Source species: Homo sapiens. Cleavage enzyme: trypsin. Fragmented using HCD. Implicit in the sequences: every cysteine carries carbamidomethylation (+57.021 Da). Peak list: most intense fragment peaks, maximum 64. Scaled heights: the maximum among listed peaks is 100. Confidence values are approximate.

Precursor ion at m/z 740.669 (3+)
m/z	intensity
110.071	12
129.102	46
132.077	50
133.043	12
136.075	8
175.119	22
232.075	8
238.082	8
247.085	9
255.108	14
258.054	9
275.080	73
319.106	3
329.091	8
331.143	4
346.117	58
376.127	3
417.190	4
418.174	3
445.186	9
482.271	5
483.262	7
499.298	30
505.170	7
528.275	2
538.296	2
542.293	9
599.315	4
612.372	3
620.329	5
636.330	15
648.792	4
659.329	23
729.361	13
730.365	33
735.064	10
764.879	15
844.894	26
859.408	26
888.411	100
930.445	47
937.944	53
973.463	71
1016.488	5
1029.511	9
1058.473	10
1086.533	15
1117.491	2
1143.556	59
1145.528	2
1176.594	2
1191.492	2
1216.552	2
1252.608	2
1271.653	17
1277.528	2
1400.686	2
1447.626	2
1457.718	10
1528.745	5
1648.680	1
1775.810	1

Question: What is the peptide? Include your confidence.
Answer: NCAVSCAGEKGGVAEACPNIR [0.99]

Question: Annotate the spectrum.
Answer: imm. C(cam) at 133.043; y1 at 175.119; CA internal at 232.075; a2 at 247.085; b2-NH3 at 258.054; b2 at 275.080; SCA internal at 319.106; b3-NH3 at 329.091; CAV internal at 331.143; b3 at 346.117; SCAG internal at 376.127; a4 at 417.190; CAVS internal at 418.174; b4 at 445.186; y4-NH3 at 482.271; y4 at 499.298; y12++ at 636.330; y5 at 659.329; y14++ at 729.361; y6 at 730.365; y15++ at 764.879; y16++ at 844.894; y7 at 859.408; y17++ at 888.411; y8 at 930.445; y18++ at 937.944; y19++ at 973.463; y9 at 1029.511; y10 at 1086.533; y11 at 1143.556; b12 at 1191.492; y12 at 1271.653; y13 at 1400.686; y14 at 1457.718; y15 at 1528.745; y17 at 1775.810

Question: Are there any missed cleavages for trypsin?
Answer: 1 skipped, after K10.